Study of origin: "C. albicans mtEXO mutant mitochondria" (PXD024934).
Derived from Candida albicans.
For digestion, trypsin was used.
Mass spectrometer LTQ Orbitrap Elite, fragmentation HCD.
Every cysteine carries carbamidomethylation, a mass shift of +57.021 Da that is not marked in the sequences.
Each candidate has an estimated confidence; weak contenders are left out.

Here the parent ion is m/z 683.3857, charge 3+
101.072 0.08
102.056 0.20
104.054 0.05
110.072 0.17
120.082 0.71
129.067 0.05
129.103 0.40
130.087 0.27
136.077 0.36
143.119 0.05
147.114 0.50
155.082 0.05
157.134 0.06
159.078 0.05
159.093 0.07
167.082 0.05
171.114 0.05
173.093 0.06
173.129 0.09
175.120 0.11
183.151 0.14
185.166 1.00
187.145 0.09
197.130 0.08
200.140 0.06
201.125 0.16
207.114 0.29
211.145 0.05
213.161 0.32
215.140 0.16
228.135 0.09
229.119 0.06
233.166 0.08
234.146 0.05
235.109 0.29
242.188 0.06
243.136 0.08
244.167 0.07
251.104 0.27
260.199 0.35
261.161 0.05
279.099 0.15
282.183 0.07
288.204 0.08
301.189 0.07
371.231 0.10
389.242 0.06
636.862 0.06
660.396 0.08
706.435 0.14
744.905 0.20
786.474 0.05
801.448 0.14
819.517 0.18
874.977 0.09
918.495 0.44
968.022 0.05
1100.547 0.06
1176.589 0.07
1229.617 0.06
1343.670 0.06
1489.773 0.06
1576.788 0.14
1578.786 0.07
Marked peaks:
- 147.114: y1+
- 260.199: y2+
- 389.242: y3+
- 660.396: y6+
- 636.862: y11++
- 744.905: y13++
- 801.448: y14++
- 874.977: y15++
- 918.495: y16++
- 968.022: y17++
- 213.161: b2+
- 129.103: y1-H2O+
- 130.087: y1-NH3+
- 242.188: y2-H2O+
- 371.231: y3-H2O+
- 282.183: b3-H2O+
- 185.166: a2+
- 159.078: internal GT
- 187.145: internal LT-CO
- 197.130: internal LT-H2O
- 201.125: internal DL-CO
- 207.114: internal SF-CO
- 215.140: internal LT
- 229.119: internal DL
- 233.166: internal FL-CO
- 235.109: internal SF
- 243.136: internal LE
- 261.161: internal FL
- 102.056: imm E
- 120.082: imm F
Interpretation: LVSFLTDLLRDDGTLELK
Certainty: confident
Precursor error: +7.4 ppm
Observed mass: 2047.135 Da
Order not fixed by the main ion series: T6-D7, L8-D12, G13-L15